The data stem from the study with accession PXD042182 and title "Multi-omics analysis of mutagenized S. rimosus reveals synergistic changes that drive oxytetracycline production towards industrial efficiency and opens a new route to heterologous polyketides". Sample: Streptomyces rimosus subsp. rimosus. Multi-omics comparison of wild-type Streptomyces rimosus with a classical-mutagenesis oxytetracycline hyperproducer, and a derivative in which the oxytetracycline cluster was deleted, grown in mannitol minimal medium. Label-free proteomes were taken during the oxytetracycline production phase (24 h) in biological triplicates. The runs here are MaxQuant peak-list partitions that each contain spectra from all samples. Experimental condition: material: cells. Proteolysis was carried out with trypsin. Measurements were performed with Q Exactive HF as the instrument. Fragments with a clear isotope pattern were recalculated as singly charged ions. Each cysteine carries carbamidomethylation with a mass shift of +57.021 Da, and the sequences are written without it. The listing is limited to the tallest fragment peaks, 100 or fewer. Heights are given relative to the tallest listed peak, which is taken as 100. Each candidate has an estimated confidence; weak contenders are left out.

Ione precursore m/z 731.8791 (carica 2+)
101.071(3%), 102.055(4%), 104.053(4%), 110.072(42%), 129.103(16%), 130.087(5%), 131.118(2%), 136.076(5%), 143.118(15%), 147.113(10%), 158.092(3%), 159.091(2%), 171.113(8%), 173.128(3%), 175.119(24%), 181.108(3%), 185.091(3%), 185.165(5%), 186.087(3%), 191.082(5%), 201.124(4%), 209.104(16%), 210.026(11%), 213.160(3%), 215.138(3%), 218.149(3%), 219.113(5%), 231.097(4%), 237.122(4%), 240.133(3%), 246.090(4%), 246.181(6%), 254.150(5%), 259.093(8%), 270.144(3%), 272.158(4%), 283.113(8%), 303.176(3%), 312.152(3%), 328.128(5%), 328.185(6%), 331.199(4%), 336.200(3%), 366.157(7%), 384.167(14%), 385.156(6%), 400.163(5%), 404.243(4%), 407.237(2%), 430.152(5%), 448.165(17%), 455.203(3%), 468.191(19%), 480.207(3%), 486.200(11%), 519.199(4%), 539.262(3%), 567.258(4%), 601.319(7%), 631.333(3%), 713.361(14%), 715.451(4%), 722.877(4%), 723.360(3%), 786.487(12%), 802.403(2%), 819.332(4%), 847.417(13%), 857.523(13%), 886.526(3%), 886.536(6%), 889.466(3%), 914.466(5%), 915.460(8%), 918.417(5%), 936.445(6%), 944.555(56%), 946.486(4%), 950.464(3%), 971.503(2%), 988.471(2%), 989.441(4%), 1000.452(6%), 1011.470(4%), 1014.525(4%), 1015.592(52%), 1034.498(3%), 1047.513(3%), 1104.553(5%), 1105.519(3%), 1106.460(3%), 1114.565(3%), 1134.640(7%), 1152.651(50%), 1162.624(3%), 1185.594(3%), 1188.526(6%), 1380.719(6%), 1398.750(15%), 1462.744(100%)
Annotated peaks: y1 (175.119); y6 (715.451); y7 (786.487); y8 (857.523); y9 (944.555); y10 (1015.592); y11 (1152.651); b3 (448.165); b4 (519.199); y1-17 (158.092); y11-18 (1134.640); b3-64 (384.167); b3-18 (430.152); b4-64 (455.203); a2 (283.113); precursor-18^2+ (722.877); precursor-17^2+ (723.360); precursor (1462.744); M immonium (104.053); H immonium (110.072); Y immonium (136.076)
Candidate peptides: {"M[Oxidation]YHASAATLNLVR": "very strong, 99%"}
Theoretical neutral mass: 1461.7398 Da
Mass error: +2.6 ppm
Matched intensity: 51%
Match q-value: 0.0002
Precursor neutral mass: 1461.744 Da